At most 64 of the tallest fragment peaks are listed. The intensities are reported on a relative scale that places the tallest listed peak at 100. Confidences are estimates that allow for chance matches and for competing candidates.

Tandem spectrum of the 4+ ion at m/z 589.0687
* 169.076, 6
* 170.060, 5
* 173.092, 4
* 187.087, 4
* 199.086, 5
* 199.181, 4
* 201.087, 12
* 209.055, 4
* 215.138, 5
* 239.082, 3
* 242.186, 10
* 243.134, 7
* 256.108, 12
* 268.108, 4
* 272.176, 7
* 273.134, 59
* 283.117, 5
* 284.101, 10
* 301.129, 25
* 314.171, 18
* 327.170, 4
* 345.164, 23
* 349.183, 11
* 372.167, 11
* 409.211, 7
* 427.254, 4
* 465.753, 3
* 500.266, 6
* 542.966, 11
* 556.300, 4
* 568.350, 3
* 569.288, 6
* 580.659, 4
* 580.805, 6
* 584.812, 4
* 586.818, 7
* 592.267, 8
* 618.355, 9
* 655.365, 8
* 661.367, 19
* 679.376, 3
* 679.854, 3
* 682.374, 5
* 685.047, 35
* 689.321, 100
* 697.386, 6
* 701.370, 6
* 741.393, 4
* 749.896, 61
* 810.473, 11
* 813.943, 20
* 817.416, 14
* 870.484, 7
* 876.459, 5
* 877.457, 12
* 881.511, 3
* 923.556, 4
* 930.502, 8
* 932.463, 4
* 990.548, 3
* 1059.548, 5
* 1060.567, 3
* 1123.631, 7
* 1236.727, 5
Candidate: NWAELIKPTQLEIKPGADSSR - 99%
Calculated monoisotopic mass: 2352.2438 Da
Share of listed intensity explained: 78%
Cleavages seen: 14 of 20
Protein: DNA-directed RNA polymerase subunit alpha (rpoA, A1B052)
Precursor neutral mass: 2352.246 Da
Stretches of unproven order: N1-W2, T9-Q10, G16-D18, S19-R21
Identified fragments: int. AE-CO at 173.092, int. AE at 201.087, int. EL-CO at 215.138, int. IK at 242.186, int. EL at 243.134, a2 at 273.134, b2-H2O at 283.117, b2-NH3 at 284.101, b2 at 301.129, int. AEL at 314.171, y7(2+) at 345.164, y3 at 349.183, b3 at 372.167, y8(2+) at 409.211, int. AELI at 427.254, y9(2+) at 465.753, y14(3+) at 500.266, y15(3+) at 542.966, y16(3+) at 580.659, prec-NH3(4+) at 584.812, y11(2+) at 586.818, y6 at 592.267, y17(3+) at 618.355, y18(3+) at 661.367, int. PTQLEI at 682.374, y19(3+) at 685.047, y7 at 689.321, y13(2+) at 701.370, y14(2+) at 749.896, y15(2+) at 813.943, y8 at 817.416, y16(2+) at 870.484, y9 at 930.502, y10 at 1059.548

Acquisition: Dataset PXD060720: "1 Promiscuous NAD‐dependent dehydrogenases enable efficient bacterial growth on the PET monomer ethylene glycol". Sample from Paracoccus denitrificans SD1. Conditions of this sample: material: cells. Protein digestion was performed with trypsin. The measurements used Orbitrap Exploris 480 as the mass spectrometer and HCD for fragmentation.